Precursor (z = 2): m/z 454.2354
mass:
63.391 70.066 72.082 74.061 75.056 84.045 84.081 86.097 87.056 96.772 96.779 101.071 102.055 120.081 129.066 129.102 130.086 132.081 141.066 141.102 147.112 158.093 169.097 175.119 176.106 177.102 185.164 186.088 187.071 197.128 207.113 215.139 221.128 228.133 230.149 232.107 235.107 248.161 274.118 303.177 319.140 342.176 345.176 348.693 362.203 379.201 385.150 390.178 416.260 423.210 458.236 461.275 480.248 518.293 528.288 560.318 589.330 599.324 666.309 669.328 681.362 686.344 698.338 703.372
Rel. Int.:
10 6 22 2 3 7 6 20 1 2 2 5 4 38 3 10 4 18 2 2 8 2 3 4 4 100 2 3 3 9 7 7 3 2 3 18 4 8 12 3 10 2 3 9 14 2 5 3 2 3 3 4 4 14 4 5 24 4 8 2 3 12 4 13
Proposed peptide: (cam)-FNAGVNTK (prob. 90%)
Mods: carbamidomethylation on the N-terminus
Formula: C39H62N12O13
Calculated mass: 906.4559 Da
Precursor error: +0.3 ppm
Backbone bonds with an ion: 7 of 7
Observed mass: 906.456 Da
Stretches of unproven order: none
What each peak is: 72.082: imm V | 74.061: imm T | 84.081: imm K-NH3 | 87.056: imm N | 101.071: AG-CO internal | 120.081: imm F | 129.066: AG internal | 129.102: y1-H2O | 130.086: y1-NH3 | 147.112: y1 | 158.093: NA-CO internal | 177.102: a1 | 186.088: NA internal | 228.133: AGV internal | 230.149: y2-H2O | 248.161: y2 | 319.140: b2 | 342.176: NAGV internal | 345.176: y3-NH3 | 362.203: y3 | 390.178: b3 | 461.275: y4 | 518.293: y5 | 589.330: y6 | 686.344: y7-NH3 | 703.372: y7

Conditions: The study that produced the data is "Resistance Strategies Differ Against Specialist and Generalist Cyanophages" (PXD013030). Recorded for this sample: organism: Synechococcus; treatment: cyanophage infection. The proteins were cleaved with trypsin. Fragmentation was carried out by HCD, with Q Exactive as the instrument.